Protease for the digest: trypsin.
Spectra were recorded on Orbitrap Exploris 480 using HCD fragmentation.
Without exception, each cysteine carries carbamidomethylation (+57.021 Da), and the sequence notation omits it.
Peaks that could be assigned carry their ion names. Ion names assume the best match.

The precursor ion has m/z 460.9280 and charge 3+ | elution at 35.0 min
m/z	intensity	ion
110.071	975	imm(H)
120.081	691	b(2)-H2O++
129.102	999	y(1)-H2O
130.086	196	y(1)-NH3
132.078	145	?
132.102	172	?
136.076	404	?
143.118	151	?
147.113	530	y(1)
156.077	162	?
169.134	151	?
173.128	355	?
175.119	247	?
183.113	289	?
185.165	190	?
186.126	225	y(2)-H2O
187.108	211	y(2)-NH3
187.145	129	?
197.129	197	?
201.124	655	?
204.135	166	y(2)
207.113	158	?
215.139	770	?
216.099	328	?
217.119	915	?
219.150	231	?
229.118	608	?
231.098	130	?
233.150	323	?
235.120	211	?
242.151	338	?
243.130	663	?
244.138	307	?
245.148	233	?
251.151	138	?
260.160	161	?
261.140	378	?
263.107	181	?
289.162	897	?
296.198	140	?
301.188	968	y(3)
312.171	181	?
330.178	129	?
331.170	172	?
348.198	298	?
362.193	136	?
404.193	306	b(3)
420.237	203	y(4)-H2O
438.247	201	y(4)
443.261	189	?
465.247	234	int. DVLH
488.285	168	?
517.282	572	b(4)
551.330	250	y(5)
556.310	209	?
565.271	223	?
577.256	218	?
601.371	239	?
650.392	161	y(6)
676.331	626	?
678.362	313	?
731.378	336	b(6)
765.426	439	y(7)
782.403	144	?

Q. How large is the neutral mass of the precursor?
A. 1379.762 Da; that is (m/z − 1.00728) times 3.

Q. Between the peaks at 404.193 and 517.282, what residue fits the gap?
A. The interval measures 113.089 and matches leucine or isoleucine (L/I), residue mass 113.084.

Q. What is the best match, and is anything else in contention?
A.
#1 KQM[Oxidation]IVDVLHPGK | 0.99